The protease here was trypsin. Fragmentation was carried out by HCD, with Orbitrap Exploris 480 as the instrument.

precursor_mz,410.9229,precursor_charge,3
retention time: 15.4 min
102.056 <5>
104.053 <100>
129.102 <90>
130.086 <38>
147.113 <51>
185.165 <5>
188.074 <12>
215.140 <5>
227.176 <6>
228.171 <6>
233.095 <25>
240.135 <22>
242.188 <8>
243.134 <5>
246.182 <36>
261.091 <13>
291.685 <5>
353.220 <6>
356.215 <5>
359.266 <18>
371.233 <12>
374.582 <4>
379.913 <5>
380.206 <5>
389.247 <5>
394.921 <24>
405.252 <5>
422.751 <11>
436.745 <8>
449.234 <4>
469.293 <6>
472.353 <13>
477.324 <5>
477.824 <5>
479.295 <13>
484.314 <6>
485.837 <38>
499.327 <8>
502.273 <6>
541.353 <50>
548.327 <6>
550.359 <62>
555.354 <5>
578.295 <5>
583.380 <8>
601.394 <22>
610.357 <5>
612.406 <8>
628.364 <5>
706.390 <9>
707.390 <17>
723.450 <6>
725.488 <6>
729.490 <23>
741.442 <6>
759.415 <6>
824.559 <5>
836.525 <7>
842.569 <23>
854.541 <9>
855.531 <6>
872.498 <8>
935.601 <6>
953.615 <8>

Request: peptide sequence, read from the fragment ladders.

In neutral form, the 3+ precursor at m/z 410.9229 has a mass of 1229.747 Da.

y series, C-terminal residue first, counted from water plus a proton (19.018):
y1 147.113: +128.095 = K
y2 246.182: +99.069 = V
y3 359.266: +113.084 = L/I
y4 472.353: +113.087 = L/I
y5 601.394: +129.041 = E
y6 729.490: +128.096 = K
y7 842.569: +113.079 = L/I
Whole peptide (MH+) minus the last y ion: 388.19 = a gap that this step does not resolve

b ions, from the N-terminus, starting at a proton (1.007):
b2 261.091: +260.084 = maybe E + M; order not shown
b4 502.273: +241.182 = maybe K + L/I; order not shown
b6 759.415: +257.142 = maybe E + K, or R + T; order not shown
b7 872.498: +113.083 = L/I
MH+ - H2O - last b ion: 340.25 = a gap that this step does not resolve

From b 261.091, y 842.569 and the neutral mass: 128.10 = K

Sequence with mass gaps: <gap 260.084>KLKELLVK. L = Leu or Ile.

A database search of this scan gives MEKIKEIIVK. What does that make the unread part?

ME accounts for the 260.084 gap (calc. 260.083).
Whole peptide: calculated 1229.742 Da, measured 1229.747.

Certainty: 99%
Ions assigned: [(104.053, "immonium M"), (129.102, "y1-H2O"), (550.359, "y9++"), (147.113, "y1"), (541.353, "y9-H2O++"), (130.086, "y1-NH3"), (485.837, "y8++"), (246.182, "y2"), (233.095, "a2"), (729.490, "y6"), (842.569, "y7"), (601.394, "y5"), (359.266, "y3"), (472.353, "y4"), (261.091, "b2"), (371.233, "int EKI"), (499.327, "int EKIK"), (436.745, "b7++"), (242.188, "int KI"), (872.498, "b7"), (583.380, "y5-H2O"), (228.171, "y2-H2O"), (353.220, "int EKI-H2O"), (759.415, "b6"), (484.314, "int IKEI"), (502.273, "b4"), (227.176, "int II"), (215.140, "int EI-CO"), (405.252, "p-NH3+++"), (380.206, "b6++"), (477.824, "y8-NH3++ isotope"), (243.134, "int EI"), (824.559, "y7-H2O"), (102.056, "immonium E"), (477.324, "y8-NH3++")]